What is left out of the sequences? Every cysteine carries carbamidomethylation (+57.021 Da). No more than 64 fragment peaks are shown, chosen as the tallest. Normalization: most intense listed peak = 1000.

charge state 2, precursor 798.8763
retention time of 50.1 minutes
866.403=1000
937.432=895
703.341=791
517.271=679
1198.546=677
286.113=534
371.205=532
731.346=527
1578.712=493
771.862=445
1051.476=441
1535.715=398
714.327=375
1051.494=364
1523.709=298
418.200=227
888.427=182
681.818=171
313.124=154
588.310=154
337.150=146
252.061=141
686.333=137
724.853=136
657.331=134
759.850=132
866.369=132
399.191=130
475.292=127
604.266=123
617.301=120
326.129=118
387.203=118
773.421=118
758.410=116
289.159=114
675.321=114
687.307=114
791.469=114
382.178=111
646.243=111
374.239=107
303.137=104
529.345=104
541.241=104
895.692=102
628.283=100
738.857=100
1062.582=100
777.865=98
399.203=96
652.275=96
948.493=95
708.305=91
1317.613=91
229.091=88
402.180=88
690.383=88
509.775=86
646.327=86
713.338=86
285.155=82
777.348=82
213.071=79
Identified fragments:
- b2, 229.091
- int NGI, 285.155
- b3, 286.113
- y2, 289.159
- a4, 371.205
- b4-NH3, 382.178
- b4, 399.203
- y3, 418.200
- y4, 517.271
- y5, 588.310
- y6, 703.341
- b7-H2O, 713.338
- b7-NH3, 714.327
- b7, 731.346
- y7, 866.403
- y8, 937.432
- y9, 1051.476
- y10, 1198.546
Possible peptides:
  NNGIFNAYN(deam)AVENR, 99%
Mods: deamidation on N9; Theoretical neutral mass: 1595.7328 Da; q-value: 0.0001; Neutral mass: 1595.738 Da; Order not fixed by the main ion series: N13-R14

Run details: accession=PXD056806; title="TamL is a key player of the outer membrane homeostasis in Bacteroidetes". Sample species: Flavobacterium johnsoniae. Sample details: medium: CYE medium. Proteolytic enzyme: trypsin. Source instrument: timsTOF Pro.